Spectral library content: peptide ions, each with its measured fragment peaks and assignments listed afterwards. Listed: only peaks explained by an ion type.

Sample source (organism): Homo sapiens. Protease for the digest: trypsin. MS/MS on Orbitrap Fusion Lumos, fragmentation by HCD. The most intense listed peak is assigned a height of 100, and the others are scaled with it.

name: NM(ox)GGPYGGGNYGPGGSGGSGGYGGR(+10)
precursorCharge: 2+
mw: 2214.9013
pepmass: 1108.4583
productMz: [262.0851, 299.1693, 319.1060, 376.1287, 462.2328, 519.2545, 576.2761, 663.3096, 720.3307, 777.3506, 864.3838, 920.8974, 949.4092, 977.9188, 978.4250, 1057.4625, 1075.4806, 1084.4176, 1114.4897, 1132.5015, 1295.5643, 1409.6112, 1466.6315, 1523.6505, 1580.6738, 1743.7322, 1840.7888, 1954.8352]
rel_int: [13.7, 13.0, 5.7, 10.1, 5.9, 6.5, 14.5, 8.1, 9.1, 21.4, 16.7, 22.9, 9.1, 6.4, 13.0, 5.8, 74.7, 7.1, 8.4, 100.0, 37.9, 15.2, 21.9, 31.5, 62.5, 7.4, 12.6, 9.5]
annotation: ["b2", "y3", "b3", "b4", "y4", "y5", "y6", "y7", "y8", "y9", "y10", "y21 2+", "y22 2+", "y23 2+", "y12", "y13-H2O", "y13", "b11", "y14-H2O", "y14", "y15", "y16", "y17", "y18", "y19", "y20", "y21", "y23"]
Probability correct: 99%

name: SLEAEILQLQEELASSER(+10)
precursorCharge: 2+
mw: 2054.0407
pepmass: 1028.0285
productMz: [173.1277, 201.1230, 312.1565, 330.1672, 383.1953, 401.2033, 488.2351, 512.2362, 530.2469, 559.2720, 625.3192, 643.3306, 672.3530, 756.4078, 801.4023, 930.4468, 1040.4968, 1058.5011, 1171.5863, 1281.6235, 1282.6218, 1299.6406, 1412.7262, 1525.8101, 1654.8550]
rel_int: [21.5, 23.1, 14.3, 17.0, 15.4, 28.0, 30.4, 18.8, 45.4, 24.3, 17.5, 26.0, 16.8, 15.7, 28.3, 39.2, 16.5, 75.7, 80.2, 19.3, 23.6, 97.4, 100.0, 29.0, 14.9]
annotation: ["a2", "b2", "b3-H2O", "b3", "b4-H2O", "b4", "y4", "b5-H2O", "b5", "y5", "b6-H2O", "b6", "y6", "b7", "y7", "y8", "y9-H2O", "y9", "y10", "y11-H2O", "y11-NH3", "y11", "y12", "y13", "b15"]
Probability correct: 99%

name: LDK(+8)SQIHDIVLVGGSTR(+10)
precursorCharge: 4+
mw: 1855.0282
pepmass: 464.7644
productMz: [185.1277, 201.1240, 206.6133, 229.1190, 235.1237, 286.1757, 373.2083, 415.7358, 430.2296, 473.2494, 487.2514, 529.7916, 579.3256, 586.3216, 635.8681, 693.4028, 830.4647, 945.4891, 1058.5737, 1157.6405]
rel_int: [6.5, 3.8, 3.3, 4.7, 3.6, 4.7, 7.9, 4.4, 12.8, 42.1, 100.0, 31.0, 25.1, 17.4, 6.5, 2.4, 4.1, 8.7, 5.9, 8.7]
annotation: ["y1", "a2", "y4-H2O 2+", "b2", "y5-H2O 2+", "y2", "y3", "b7 2+", "y4", "b8 2+", "y5", "b9 2+", "b10 2+", "y6", "b11 2+", "b6", "b7", "b8", "b9", "b10"]
Probability correct: 99%

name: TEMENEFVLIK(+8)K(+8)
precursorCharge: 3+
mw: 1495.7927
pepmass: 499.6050
productMz: [120.0804, 137.1161, 155.1267, 203.1022, 231.0977, 233.0951, 244.0922, 250.2001, 261.0900, 291.2363, 404.3197, 517.4059, 568.3309, 616.4738, 633.8609, 734.2723, 763.5443, 892.5891, 1006.6266, 1135.6718]
rel_int: [79.9, 50.1, 20.4, 100.0, 53.9, 26.5, 16.6, 19.3, 23.3, 45.2, 24.4, 62.1, 14.0, 53.3, 37.6, 22.0, 33.8, 16.0, 38.5, 23.7]
annotation: ["immonium F", "y1-H2O", "y1", "a2", "b2", "internal-EM-CO", "internal-EN", "internal-IK(+8)", "internal-EM", "y2", "y3", "y4", "y9 2+", "y5", "y10 2+", "b6", "y6", "y7", "y8", "y9"]
Probability correct: 99%